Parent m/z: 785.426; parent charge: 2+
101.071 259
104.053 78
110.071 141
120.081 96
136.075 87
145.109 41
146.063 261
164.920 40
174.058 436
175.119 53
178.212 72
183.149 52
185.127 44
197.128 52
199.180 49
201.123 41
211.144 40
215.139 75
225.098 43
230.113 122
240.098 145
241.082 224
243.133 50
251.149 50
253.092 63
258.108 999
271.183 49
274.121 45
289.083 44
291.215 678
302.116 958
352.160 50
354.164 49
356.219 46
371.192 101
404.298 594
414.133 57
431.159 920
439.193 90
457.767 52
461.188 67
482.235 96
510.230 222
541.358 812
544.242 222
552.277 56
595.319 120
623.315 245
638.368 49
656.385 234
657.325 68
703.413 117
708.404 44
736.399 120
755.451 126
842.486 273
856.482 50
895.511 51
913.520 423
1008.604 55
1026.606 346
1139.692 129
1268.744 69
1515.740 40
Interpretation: (ac)-MQEIIASVDHIK(itraq4) - secure, 99%
Elemental formula: C66[13C]3H116N17[15N]O21S
Theoretical neutral mass: 1568.8354 Da
Explained intensity: 81%
Backbone bonds with an ion: 11 of 11
Source protein: Cleavage and polyadenylation specificity factor subunit 4 (Cpsf4, Q8BQZ5)
Neutral mass: 1568.837 Da
Interpreted peaks: Imm-Q = 101.071, Imm-M = 104.053, Imm-H = 110.071, whole tag = 145.109, a1 = 146.063, b1 = 174.058, IA internal = 185.127, EI-CO internal = 215.139, DH-CO internal = 225.098, QE-CO internal = 230.113, QE-H2O internal = 240.098, EI internal = 243.133, HI internal = 251.149, DH internal = 253.092, QE internal = 258.108, a2 = 274.121, y1 = 291.215, b2 = 302.116, VDH internal = 352.160, EII internal = 356.219, QEI internal = 371.192, y2 = 404.298, b3-NH3 = 414.133, b3 = 431.159, SVDH internal = 439.193, y3 = 541.358, b4 = 544.242, y4-H2O = 638.368, y4 = 656.385, b5 = 657.325, y5 = 755.451, y6 = 842.486, y7-H2O = 895.511, y7 = 913.520, y8-H2O = 1008.604, y8 = 1026.606, y9 = 1139.692, y10 = 1268.744

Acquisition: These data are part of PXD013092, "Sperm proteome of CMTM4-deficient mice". The sample material stems from Mus musculus. Sample conditions: material: sperm; itraq mix: Cmtm4 knockout and wild type. The protein sample was treated with trypsin for digestion. Instrument | Q Exactive.